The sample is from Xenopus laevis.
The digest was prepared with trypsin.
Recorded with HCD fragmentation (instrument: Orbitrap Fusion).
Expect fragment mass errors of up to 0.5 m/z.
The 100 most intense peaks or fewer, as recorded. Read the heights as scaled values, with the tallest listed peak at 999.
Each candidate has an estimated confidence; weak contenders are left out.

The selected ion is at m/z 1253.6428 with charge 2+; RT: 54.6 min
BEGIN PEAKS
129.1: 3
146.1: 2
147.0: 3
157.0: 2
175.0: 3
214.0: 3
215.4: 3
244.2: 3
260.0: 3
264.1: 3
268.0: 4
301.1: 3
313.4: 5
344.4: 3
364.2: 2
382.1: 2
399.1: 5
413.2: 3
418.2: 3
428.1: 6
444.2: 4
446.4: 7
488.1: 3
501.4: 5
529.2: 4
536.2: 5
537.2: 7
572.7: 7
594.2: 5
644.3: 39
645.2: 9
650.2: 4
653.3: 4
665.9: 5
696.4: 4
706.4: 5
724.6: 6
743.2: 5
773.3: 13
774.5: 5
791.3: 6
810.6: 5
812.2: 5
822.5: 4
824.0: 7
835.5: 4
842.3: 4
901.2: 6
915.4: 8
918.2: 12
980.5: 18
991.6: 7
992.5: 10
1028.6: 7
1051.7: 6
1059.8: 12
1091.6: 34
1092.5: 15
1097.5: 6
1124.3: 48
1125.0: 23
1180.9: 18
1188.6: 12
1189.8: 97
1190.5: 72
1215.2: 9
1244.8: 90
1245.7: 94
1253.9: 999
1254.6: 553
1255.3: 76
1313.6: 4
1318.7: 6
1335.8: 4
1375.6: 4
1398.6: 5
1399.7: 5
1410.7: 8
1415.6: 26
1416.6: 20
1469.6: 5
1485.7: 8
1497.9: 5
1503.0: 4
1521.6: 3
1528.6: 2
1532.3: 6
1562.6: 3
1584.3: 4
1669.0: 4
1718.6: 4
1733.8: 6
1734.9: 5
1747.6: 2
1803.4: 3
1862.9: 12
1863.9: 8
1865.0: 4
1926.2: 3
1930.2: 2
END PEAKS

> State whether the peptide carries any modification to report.
No modifications to list.

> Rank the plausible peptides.
IASRTDELREEDVGTGAGLFEIK
Match confidence: 99%

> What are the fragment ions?
  1244.8 precursor-H2O++
  1124.3 b21++
  644.3 b6
  1091.6 y11
  1415.6 b12
  1416.6 b12 isotope
  980.5 y18-H2O++
  1180.9 b22++
  1092.5 y11 isotope
  773.3 b7
  1059.8 b20++
  1188.6 y12-H2O
  1862.9 y17
  992.5 y10
  645.2 b6 isotope
  1863.9 y17 isotope
  1318.7 y13-NH3
  1733.8 y16
  428.1 b4
  536.2 y4
  501.4 a5
  706.4 y6
  1734.9 y16 isotope
  774.5 b7 isotope
  1398.6 b12-NH3
  529.2 b5
  129.1 y1-H2O
  244.2 a3
  147.0 y1
  260.0 y2
  157.0 a2

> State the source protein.
T-complex protein 1 subunit gamma (cct3, P50143), residues 330 to 352; it is shared, with other genes numbering 2.

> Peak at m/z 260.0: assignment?
m/z 260.0 is due to y2, that is, the last 2 residues (IK), charge 1+.